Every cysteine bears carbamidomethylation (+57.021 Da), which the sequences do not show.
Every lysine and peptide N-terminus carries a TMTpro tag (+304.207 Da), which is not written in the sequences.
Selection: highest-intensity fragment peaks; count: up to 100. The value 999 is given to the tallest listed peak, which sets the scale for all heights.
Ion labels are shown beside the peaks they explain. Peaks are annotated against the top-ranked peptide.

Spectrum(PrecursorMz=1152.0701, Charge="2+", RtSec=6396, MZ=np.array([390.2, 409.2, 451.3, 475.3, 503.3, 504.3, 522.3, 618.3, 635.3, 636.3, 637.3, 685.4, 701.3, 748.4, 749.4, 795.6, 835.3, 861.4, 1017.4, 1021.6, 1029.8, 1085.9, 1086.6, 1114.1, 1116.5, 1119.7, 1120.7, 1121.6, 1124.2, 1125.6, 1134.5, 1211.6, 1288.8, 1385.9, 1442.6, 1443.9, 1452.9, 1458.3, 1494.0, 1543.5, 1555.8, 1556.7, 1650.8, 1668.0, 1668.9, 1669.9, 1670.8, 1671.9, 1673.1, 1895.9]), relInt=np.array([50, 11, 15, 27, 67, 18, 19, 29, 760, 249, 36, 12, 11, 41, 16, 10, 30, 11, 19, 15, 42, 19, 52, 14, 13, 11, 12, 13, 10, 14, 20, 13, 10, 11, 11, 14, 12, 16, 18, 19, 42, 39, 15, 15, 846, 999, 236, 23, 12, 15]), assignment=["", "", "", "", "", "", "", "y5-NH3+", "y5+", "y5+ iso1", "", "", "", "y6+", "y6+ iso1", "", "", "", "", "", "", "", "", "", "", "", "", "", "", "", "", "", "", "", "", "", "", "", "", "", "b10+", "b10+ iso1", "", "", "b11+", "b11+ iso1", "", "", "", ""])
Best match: VFIMDNCEELIPEYLN (highly likely, 90%)
Elemental formula: C97[13C]7H160N20[15N]2O32S2
Calculated mass: 2302.1186 Da
Precursor error: +3.1 ppm
Bond coverage: 2 of 15
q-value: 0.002
Protein's organism: Homo sapiens
Neutral mass: 2302.126 Da

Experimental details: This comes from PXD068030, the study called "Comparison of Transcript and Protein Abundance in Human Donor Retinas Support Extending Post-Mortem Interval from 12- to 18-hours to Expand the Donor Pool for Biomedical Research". Sample species: Homo sapiens. Recorded for this sample: material: retina (macular punch inferior to fovea); mixed in multiplex: post-mortem interval 12 h and 18 h, 7 donors; fraction: high pH fraction 23% acetonitrile. Proteins were cut into peptides with trypsin. The instrument in this experiment was Orbitrap Eclipse; ions were fragmented by CID. MS2 resolution: low (0.5 m/z tolerance).